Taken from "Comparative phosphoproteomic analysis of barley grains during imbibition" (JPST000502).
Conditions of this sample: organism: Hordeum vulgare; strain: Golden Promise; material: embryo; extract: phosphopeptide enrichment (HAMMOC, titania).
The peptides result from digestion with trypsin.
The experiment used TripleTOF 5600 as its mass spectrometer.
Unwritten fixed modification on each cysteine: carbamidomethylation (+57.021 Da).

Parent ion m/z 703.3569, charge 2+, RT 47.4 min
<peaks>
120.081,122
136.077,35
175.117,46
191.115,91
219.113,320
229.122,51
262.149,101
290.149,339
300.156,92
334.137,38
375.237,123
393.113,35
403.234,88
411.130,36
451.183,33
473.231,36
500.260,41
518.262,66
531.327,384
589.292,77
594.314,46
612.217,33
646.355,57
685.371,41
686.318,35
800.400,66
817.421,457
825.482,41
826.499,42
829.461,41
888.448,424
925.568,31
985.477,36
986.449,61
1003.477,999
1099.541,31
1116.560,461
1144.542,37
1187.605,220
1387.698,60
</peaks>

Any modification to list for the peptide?
No, nothing to report.

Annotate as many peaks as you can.
mz,ion
120.081,immonium F
175.117,y1
191.115,a2
219.113,b2
262.149,y2
290.149,b3
300.156,int ALD
375.237,y3
403.234,b4
518.262,b5
531.327,y5
589.292,b6
594.314,y12++
646.355,y6
685.371,y7-H2O
686.318,b7-NH3
800.400,y8-NH3
817.421,y8
888.448,y9
985.477,y10-H2O
986.449,y10-NH3
1003.477,y10
1099.541,y11-NH3
1116.560,y11
1144.542,b12
1187.605,y12

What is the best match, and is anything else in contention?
{"FAALDANGDGVLSR": "firm"}

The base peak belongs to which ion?
m/z 1003.477, ion y10, the last 10 residues (DANGDGVLSR), charge 1+.

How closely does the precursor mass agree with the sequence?
Since the calculated m/z is 703.3571, the error works out to -0.4 ppm.